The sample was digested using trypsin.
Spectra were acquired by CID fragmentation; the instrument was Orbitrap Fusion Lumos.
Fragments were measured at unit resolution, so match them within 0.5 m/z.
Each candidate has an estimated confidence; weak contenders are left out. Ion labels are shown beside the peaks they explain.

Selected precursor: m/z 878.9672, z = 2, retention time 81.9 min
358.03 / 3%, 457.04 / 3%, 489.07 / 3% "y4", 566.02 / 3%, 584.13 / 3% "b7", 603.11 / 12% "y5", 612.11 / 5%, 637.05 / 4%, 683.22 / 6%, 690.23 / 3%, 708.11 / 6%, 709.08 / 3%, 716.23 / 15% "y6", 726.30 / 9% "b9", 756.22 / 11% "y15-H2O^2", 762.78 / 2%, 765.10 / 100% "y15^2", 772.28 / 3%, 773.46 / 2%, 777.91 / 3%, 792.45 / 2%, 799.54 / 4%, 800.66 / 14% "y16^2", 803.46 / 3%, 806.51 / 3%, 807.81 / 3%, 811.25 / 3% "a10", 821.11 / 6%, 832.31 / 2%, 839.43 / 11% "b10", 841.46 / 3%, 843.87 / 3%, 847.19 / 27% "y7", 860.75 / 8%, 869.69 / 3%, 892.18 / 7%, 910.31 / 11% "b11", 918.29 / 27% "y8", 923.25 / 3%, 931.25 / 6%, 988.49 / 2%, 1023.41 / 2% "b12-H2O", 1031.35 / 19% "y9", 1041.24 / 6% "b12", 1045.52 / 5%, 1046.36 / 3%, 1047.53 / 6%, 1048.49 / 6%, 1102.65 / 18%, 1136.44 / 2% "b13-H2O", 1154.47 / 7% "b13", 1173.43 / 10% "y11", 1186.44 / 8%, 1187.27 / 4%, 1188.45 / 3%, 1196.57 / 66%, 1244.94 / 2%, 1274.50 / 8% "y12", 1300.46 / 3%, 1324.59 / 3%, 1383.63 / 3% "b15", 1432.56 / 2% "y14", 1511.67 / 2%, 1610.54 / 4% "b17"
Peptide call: VGAPGTTAALAMLNDQVK
Reliability: 99%
Mods: none
Elemental formula: C75H129N21O25S
Intensity explained: 57%
Neutral mass: 1755.920 Da